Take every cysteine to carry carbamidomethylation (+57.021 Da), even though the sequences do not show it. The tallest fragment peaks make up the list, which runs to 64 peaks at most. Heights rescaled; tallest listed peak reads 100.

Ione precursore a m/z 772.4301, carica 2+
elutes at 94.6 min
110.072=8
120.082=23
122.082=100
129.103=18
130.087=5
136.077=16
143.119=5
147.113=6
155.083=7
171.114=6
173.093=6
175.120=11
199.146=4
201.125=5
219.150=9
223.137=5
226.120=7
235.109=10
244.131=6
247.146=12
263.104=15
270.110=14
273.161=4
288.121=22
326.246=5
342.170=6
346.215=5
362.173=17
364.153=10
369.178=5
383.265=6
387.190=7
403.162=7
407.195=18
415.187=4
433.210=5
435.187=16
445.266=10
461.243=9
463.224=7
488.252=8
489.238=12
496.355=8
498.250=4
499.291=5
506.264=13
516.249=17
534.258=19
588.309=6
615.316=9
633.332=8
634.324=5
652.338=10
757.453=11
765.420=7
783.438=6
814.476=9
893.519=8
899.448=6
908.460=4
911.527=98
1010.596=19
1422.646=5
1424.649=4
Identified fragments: y1 +K (147.113), y7 (757.453), y8 +G (814.476), y9 +P (911.527), y10 +V (1010.596), b2 +AT (173.093), b3 +D (288.121), b4 +F (435.187), b5 +V (534.258), b6 +V (633.332), y1-H2O (129.103), y1-NH3 (130.087), y9-H2O (893.519), b2-H2O (155.083), b3-H2O (270.110), b5-H2O (516.249), b6-H2O (615.316), a4 (407.195), a5 (506.264), int(FVV) (346.215), int(DFV) (362.173), int(TDF) (364.153), int(DFVV) (461.243), int(TDFV) (463.224), immonium F (120.082)
Putative peptide: ATDFVVPGPGTLEIK - 0.99
Modified residues: none
Monoisotopic mass: 1542.8294 Da
Precursor error: +10.5 ppm
Matched intensity: 52%
Bonds covered: 8 of 14
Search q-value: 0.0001

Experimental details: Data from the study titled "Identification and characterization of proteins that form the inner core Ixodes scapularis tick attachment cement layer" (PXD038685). Organisms in this study: Ixodes scapularis and Oryctolagus cuniculus. The sample: extract: urea protein extract, trypsin digest. Proteins were cut into peptides with trypsin. Spectra from Q Exactive HF.